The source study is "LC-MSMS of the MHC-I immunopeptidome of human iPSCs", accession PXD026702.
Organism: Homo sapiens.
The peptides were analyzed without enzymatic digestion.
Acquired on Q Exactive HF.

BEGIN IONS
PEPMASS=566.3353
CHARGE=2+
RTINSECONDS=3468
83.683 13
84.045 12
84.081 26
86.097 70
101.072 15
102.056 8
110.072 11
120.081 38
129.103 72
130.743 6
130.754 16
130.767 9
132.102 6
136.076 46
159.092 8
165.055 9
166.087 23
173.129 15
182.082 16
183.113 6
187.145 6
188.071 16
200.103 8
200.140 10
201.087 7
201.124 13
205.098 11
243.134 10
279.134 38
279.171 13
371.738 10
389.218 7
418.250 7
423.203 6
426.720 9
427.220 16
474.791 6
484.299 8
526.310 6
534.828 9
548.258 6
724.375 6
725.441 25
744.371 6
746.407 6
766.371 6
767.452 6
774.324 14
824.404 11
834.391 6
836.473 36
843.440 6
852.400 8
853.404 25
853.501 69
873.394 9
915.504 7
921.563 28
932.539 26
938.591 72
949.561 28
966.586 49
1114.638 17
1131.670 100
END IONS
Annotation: y1 (166.09), y2 (279.17), y7 (932.54), b2 (200.14), b4 (484.30), b6 (725.44), b7 (853.50), b8 (966.59), y3-H2O (389.22), y7-NH3 (915.50), b2-NH3 (183.11), b7-NH3 (836.47), b7-H2O 2+ (418.25), b8-NH3 (949.56), b8-H2O 2+ (474.79), a8 (938.59), p (1131.67), int QRLQ (526.31), Q-NH3 immonium (84.05), K-NH3 immonium (84.08), L/I immonium (86.10), Q immonium (101.07), F immonium (120.08)
Putative IDs: {"AKQRLQQLF": "99%"}
Modifications: none | Calculated monoisotopic mass: 1130.6560 Da | Share of listed intensity explained: 54% | From protein: Mitochondrial import receptor subunit TOM7 homolog (TOMM7, Q9P0U1) | Position in protein: 8-16 | Stretches of unproven order: A1-K2, Q3-R4, L5-Q6